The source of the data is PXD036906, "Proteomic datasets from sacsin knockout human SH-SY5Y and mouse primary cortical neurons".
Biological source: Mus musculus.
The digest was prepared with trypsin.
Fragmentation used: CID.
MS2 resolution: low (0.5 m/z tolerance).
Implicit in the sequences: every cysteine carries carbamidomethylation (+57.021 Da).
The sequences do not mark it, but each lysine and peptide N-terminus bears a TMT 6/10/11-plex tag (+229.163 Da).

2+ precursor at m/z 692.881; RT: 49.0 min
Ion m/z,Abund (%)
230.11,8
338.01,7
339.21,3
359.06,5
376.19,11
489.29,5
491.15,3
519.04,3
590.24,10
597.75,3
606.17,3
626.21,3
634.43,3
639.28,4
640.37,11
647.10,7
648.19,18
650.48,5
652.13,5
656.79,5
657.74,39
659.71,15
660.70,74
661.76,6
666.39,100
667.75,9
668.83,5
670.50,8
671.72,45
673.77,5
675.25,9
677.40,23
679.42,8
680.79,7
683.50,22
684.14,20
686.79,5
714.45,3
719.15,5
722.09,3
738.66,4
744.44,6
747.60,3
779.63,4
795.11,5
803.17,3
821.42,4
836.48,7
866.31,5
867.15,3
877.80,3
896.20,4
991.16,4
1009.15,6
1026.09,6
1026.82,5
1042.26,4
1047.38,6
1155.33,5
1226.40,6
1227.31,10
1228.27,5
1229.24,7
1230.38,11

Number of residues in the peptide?
7 amino acid residues.

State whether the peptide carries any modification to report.
No, nothing to report.

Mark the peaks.
y1 +K 376.19 | y2 +L 489.29 | y3 +T 590.24 | y5 +FE 866.31 | b2 +EC 519.04 | b3 +F 666.39 | b5 +ET 896.20 | b3-H2O 648.19 | a2 491.15 | p-H2O++ 683.50 | y5 iso1 867.15

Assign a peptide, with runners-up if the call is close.
- ECFETLK [near certain]

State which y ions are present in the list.
y1, y2, y3 and y5.